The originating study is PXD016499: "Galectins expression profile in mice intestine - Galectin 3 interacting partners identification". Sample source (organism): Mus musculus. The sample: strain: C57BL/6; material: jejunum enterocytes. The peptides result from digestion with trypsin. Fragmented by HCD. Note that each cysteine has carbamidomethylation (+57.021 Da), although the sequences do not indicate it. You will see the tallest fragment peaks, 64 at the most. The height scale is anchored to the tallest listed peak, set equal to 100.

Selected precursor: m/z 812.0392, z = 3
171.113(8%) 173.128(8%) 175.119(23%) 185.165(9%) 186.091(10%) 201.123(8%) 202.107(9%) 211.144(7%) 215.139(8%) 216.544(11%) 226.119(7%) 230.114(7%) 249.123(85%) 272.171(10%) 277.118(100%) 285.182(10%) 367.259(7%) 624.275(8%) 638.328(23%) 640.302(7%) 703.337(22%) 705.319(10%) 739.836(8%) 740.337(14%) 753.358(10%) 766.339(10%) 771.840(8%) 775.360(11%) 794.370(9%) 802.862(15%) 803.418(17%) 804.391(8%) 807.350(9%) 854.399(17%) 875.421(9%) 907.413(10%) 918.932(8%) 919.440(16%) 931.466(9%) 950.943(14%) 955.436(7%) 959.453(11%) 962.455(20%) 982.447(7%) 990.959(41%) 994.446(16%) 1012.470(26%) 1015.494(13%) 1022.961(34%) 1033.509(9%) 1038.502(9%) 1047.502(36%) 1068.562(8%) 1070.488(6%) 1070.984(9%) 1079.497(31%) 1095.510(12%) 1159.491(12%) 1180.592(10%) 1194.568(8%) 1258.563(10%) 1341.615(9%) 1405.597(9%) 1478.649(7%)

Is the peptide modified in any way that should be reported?
Yes: oxidation on M11 and oxidation on M13.

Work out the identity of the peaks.
y1 175.119
y5 638.328
y6 753.358
y7 854.399
y8 955.436
y9 1012.470
y10 1159.491
y11 1258.563
y12 1405.597
y13^2+ 771.840
y14^2+ 807.350
y16^2+ 907.413
y17^2+ 950.943
y18^2+ 994.446
y19^2+ 1022.961
y20^2+ 1079.497
b2 277.118
b14^2+ 740.337
y10-64 1095.510
y11-64 1194.568
y12-64 1341.615
y13-64^2+ 739.836
y14-64^2+ 775.360
y16-64^2+ 875.421
y17-64^2+ 918.932
y19-64^2+ 990.959
y20-64^2+ 1047.502
y20-18^2+ 1070.488
b20-18^2+ 1070.984
a2 249.123
int(LG) 171.113
int(SI-28) 173.128
int(SI) 201.123
y17-64^2+ isotope 919.440

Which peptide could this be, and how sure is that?
FELGSSSIAHM[+15.9949]VM[+15.9949]GTTDQFSTR
Confidence in the match: 99%

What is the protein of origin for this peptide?
Endoplasmic reticulum aminopeptidase 1 (Erap1, Q9EQH2), residues 853 to 874.

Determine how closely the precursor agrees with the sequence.
By calculation the m/z is 812.0386, which means an error of +0.7 ppm.

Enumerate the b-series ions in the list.
b2 and b14.

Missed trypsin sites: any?
Missed sites: 0.